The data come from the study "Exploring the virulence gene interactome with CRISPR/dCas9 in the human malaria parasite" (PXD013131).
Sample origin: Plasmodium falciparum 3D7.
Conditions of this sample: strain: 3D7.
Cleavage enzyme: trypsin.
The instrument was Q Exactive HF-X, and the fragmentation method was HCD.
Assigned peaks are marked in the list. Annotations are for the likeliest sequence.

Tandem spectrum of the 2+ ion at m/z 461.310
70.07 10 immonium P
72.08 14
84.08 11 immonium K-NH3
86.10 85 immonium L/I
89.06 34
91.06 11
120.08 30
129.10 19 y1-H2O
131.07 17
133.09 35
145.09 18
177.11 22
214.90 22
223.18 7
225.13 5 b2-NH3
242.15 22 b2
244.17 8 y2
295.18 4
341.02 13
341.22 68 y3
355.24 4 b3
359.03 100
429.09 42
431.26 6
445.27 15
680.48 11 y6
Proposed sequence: IQILLPPK
Probability correct: 0.98
Mods: none | Backbone bonds with an ion: 4 of 7 | Source protein: 26S protease regulatory subunit 7, putative (PF3D7_1311500, Q8IEK3) | Measured neutral mass: 920.605 Da | Order not fixed by the main ion series: I1-Q2, P7-K8